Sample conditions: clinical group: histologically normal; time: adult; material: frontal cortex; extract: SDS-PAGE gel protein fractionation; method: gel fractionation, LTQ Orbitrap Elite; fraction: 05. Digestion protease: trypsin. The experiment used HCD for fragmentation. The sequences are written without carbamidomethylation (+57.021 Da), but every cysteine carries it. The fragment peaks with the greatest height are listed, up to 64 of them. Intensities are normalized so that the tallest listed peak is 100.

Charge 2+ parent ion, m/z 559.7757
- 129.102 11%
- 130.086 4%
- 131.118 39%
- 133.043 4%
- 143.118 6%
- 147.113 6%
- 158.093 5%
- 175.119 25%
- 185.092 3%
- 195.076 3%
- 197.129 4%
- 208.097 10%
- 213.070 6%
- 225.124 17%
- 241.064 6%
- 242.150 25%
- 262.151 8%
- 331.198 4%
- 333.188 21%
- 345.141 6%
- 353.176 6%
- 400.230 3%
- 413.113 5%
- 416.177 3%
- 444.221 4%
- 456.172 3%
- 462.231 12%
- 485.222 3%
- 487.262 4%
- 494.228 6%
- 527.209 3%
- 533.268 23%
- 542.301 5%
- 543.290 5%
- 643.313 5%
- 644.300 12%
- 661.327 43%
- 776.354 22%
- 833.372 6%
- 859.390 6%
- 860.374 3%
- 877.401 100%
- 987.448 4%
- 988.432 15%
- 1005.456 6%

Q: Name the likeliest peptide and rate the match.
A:
1) LQTDQAEASR | secure

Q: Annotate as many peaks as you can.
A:
158.093 → y1-NH3
175.119 → y1
225.124 → b2-NH3
242.150 → b2
262.151 → y2
333.188 → y3
345.141 → int. QTD
416.177 → int. TDQA
444.221 → y4-H2O
462.231 → y4
494.228 → y9-H2O(2+)
533.268 → y5
643.313 → y6-H2O
644.300 → y6-NH3
661.327 → y6
776.354 → y7
859.390 → y8-H2O
860.374 → y8-NH3
877.401 → y8
987.448 → y9-H2O
988.432 → y9-NH3
1005.456 → y9

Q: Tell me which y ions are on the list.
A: y1, y2, y3, y4, y5, y6, y7, y8 and y9.

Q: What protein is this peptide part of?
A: Calcium-dependent secretion activator 2 (CADPS2, Q86UW7), residues 397 to 406.

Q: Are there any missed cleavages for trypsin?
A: Zero.